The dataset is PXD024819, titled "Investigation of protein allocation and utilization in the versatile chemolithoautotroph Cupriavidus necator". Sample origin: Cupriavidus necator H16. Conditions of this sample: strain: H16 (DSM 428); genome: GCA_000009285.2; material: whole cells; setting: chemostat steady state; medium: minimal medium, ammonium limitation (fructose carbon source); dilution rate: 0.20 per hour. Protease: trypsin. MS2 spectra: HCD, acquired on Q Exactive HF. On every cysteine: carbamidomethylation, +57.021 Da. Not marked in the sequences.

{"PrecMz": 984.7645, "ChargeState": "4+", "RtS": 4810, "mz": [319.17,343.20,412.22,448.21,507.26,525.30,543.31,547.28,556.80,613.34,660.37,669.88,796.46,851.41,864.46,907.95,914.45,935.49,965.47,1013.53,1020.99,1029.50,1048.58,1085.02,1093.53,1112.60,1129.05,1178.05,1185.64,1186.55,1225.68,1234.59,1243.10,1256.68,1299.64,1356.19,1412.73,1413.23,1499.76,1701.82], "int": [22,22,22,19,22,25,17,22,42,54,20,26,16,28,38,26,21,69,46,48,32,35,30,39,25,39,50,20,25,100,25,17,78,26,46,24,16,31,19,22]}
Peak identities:
319.17,y3
448.21,y4
547.28,y5
660.37,y6
864.46,y8
935.49,y9
1048.58,y10
1185.64,y11
1256.68,y12
1499.76,y14
1701.82,y16
851.41,y16++
907.95,y17++
965.47,y18++
1029.50,y19++
1093.53,y20++
1129.05,y21++
1186.55,y22++
1243.10,y23++
1299.64,y24++
1356.19,y25++
1412.73,y26++
343.20,b3
543.31,b5
914.45,b9
1013.53,b10
1112.60,b11
1225.68,b12
1020.99,y19-NH3++
1085.02,y20-NH3++
1178.05,y22-NH3++
1234.59,y23-NH3++
412.22,b4-H2O
525.30,b5-H2O
1413.23,y26++ isotope
Plausible peptides:
  TLQSIADANVVILLLDAQQDISDQDAHIAGFIVESGR: 99%
Mods: none | Monoisotopic mass: 3935.0276 Da | Matched intensity: 88% | Backbone bonds with an ion: 25 of 36 | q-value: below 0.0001 | Observed mass: 3935.029 Da